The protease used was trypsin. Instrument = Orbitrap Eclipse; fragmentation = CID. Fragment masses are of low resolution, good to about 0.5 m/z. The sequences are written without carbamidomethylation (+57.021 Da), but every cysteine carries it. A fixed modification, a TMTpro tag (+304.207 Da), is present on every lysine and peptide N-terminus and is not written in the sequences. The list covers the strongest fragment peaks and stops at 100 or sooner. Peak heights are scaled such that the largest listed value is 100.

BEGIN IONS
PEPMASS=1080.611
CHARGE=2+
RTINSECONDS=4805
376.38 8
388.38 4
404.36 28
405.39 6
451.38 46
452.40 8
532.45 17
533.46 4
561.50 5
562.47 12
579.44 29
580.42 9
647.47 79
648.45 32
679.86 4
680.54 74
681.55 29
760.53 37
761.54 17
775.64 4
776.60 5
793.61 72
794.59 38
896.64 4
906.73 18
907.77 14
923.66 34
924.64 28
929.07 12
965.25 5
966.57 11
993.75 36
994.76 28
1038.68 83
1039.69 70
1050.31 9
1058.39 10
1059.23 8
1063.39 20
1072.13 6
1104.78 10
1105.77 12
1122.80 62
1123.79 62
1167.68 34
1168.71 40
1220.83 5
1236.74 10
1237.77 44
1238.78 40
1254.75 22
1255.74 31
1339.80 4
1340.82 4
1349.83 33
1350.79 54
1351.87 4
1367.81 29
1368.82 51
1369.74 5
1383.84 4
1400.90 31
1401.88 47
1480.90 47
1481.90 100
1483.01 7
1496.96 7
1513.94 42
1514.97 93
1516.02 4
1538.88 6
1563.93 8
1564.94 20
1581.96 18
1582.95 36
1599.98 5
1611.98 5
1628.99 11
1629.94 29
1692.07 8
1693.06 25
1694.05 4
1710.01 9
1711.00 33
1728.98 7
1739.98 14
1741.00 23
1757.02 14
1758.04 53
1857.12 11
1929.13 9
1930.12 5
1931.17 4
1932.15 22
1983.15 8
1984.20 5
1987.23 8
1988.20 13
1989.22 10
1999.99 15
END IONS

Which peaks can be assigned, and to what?
* 451.38 = y1
* 579.44 = y2
* 680.54 = y3
* 793.61 = y4
* 906.73 = y5
* 993.75 = y6
* 1122.80 = y7
* 1237.77 = y8
* 1400.90 = y9
* 1513.94 = y10
* 1628.99 = y11
* 1757.02 = y12
* 404.36 = b1
* 532.45 = b2
* 647.47 = b3
* 760.53 = b4
* 923.66 = b5
* 1038.68 = b6
* 1167.68 = b7
* 1254.75 = b8
* 1367.81 = b9
* 1480.90 = b10
* 1581.96 = b11
* 1710.01 = b12
* 561.50 = y2-H2O
* 775.64 = y4-H2O
* 776.60 = y4-NH3
* 1104.78 = y7-H2O
* 1105.77 = y7-NH3
* 1220.83 = y8-NH3
* 1383.84 = y9-NH3
* 1496.96 = y10-NH3
* 1611.98 = y11-NH3
* 1739.98 = y12-NH3
* 1236.74 = b8-H2O
* 1349.83 = b9-H2O
* 1350.79 = b9-NH3
* 1563.93 = b11-H2O
* 1564.94 = b11-NH3
* 1692.07 = b12-H2O
* 1693.06 = b12-NH3
* 376.38 = a1
* 1339.80 = a9
* 405.39 = b1 isotope
* 452.40 = y1 isotope
* 533.46 = b2 isotope
* 580.42 = y2 isotope
* 648.45 = b3 isotope
* 681.55 = y3 isotope
* 761.54 = b4 isotope
* 794.59 = y4 isotope
* 907.77 = y5 isotope
* 994.76 = y6 isotope
* 1238.78 = y8 isotope
* 1351.87 = b9-NH3 isotope
* 1694.05 = b12-NH3 isotope

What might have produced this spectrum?
VQDLYDESILTQK [probable]

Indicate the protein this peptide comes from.
Adenylosuccinate synthetase (purA, A0A5P2AU35), residues 147 to 159.

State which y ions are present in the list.
y1, y2, y3, y4, y5, y6, y7, y8, y9, y10, y11 and y12.

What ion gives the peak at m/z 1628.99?
The identity of the m/z 1628.99 peak is y11: the last 11 residues (DLYDESILTQK), charge 1+.